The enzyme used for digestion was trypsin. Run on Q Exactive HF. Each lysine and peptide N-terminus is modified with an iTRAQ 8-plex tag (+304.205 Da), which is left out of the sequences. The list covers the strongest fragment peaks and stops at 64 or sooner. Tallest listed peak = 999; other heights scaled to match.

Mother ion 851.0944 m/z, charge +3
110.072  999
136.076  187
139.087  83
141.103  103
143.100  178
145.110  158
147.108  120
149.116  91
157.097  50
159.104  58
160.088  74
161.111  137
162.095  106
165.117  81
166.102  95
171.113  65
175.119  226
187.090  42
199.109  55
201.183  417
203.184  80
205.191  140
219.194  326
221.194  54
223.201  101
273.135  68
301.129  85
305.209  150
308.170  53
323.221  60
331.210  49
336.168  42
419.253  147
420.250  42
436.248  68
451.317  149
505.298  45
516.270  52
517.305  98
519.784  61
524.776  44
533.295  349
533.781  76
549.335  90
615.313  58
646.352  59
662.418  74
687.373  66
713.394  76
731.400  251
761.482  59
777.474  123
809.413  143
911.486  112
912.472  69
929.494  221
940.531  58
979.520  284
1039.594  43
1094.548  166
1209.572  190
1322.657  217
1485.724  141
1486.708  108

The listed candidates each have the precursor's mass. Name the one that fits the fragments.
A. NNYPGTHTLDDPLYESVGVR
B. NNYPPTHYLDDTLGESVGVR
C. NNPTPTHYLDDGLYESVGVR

Chosen: C (NNPTPTHYLDDGLYESVGVR). The matched b and y ions number 7 for A, 6 for B and 16 for C.

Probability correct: 0.99
Peak annotations: Imm-H (110.072), b2 (533.295), y9 (979.520), b4 (731.400), y1 (175.119), b6 (929.494), y12 (1322.657), y11 (1209.572), Imm-Y (136.076), y10 (1094.548), tag ion (305.209), b1 (419.253), y7 (809.413), y13 (1485.724), b6-H2O (911.486), y5 (517.305), internal-HY (301.129), b7++ (533.781), b4-H2O (713.394), b6-NH3 (912.472), internal-HY-CO (273.135), internal-GL (171.113), y6 (646.352), b8++ (615.313), internal-PT (199.109), b2-NH3 (516.270), internal-VG (157.097), y3 (331.210), a2 (505.298), b7-H2O++ (524.776), internal-PTH (336.168)